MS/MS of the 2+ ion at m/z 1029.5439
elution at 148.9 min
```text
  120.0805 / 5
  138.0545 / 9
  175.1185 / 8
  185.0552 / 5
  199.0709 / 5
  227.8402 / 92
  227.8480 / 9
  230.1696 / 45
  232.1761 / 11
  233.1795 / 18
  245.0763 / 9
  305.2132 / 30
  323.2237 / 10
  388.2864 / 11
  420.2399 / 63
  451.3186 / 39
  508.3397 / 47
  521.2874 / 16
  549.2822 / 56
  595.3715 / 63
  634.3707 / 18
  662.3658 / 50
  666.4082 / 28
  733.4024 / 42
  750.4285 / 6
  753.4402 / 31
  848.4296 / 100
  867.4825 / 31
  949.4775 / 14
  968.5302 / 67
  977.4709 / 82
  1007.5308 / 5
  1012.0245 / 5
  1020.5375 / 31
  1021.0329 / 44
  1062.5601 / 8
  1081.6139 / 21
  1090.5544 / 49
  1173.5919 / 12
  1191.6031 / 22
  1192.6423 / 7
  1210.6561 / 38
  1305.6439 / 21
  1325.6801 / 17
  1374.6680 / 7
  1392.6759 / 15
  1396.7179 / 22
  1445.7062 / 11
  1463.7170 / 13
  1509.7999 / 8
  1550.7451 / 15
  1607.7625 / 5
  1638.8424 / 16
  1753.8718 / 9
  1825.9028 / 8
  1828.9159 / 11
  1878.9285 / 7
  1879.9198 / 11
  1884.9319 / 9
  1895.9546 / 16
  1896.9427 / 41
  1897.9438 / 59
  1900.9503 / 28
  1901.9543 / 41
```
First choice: (tmtpro)-DELADEITNSASGK(tmtpro) (confidence 99%)
Modified residues: a TMTpro tag on the N-terminus and a TMTpro tag on K14; Intensity explained: 71%; Backbone bonds with an ion: 13 of 13; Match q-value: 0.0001; Source protein: Myosin-10 (MYH10, P35580); Species: Homo sapiens
Peak identities:
b5 848.4296
b6 977.4709
y7 968.5302
b1 420.2399
y3 595.3715
b2 549.2822
b3 662.3658
b7 1090.5544
y2 508.3397
p-17^2 1021.0329
b4 733.4024
y1 451.3186
y9 1210.6561
p-18^2 1020.5375
y6 867.4825
y5 753.4402
intact tag 305.2132
y4 666.4082
y11 1396.7179
b8 1191.6031
b9 1305.6439
y8 1081.6139
a3 634.3707
y10 1325.6801
a2 521.2874
y13 1638.8424
b12 1550.7451
b10 1392.6759
a6 949.4775
b11 1463.7170
b8-18 1173.5919
b11-18 1445.7062
int DE 245.0763
a7 1062.5601
y12 1509.7999
b10-18 1374.6680
y9-18 1192.6423
b13 1607.7625

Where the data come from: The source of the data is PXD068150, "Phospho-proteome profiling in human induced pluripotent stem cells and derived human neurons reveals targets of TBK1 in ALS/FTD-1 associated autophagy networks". Sample: Homo sapiens. Experimental condition: method: TMTpro 18-plex, Orbitrap HCD MS2. Enzyme used for proteolysis: trypsin. MS/MS fragmentation: HCD.